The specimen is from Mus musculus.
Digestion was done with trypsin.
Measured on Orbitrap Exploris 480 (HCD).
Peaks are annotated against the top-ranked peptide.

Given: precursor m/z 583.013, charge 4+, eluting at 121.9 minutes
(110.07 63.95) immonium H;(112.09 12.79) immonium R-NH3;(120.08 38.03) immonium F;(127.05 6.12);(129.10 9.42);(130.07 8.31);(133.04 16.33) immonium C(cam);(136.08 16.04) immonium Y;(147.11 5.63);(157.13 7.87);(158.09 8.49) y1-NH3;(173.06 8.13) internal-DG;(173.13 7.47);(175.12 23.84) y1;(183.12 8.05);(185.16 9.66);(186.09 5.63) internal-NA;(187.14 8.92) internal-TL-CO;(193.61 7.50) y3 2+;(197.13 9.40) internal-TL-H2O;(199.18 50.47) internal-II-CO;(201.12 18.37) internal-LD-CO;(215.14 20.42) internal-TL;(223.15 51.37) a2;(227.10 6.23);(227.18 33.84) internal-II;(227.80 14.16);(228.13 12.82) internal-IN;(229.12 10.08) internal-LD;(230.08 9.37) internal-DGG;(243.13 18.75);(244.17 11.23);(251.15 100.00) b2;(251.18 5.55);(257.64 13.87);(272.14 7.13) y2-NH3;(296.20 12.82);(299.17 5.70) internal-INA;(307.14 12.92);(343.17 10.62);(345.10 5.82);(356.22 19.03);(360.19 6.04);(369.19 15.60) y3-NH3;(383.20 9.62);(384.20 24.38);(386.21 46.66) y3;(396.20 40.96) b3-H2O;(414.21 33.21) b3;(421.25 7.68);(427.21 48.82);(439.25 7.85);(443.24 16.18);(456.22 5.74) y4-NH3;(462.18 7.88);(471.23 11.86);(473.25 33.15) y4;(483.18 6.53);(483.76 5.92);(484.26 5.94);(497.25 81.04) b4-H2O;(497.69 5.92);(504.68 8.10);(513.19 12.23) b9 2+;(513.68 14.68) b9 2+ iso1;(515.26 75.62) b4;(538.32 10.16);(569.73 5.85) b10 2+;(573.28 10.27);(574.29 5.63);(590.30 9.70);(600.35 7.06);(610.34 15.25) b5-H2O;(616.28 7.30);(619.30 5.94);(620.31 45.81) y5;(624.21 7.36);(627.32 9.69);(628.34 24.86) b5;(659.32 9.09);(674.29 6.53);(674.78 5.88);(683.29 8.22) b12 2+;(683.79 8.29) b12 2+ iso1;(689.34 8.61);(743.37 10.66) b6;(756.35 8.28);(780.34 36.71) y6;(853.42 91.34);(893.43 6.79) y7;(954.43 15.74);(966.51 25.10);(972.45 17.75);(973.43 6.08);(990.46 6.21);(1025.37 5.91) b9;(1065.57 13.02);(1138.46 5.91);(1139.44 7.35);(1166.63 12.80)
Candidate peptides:
* HLYTLDGGDIINALC(cam)FSPNR, carrying an iron(III) ion in place of three protons (+52.911 Da) at an undetermined site - 90%
Protein's organism: Mus musculus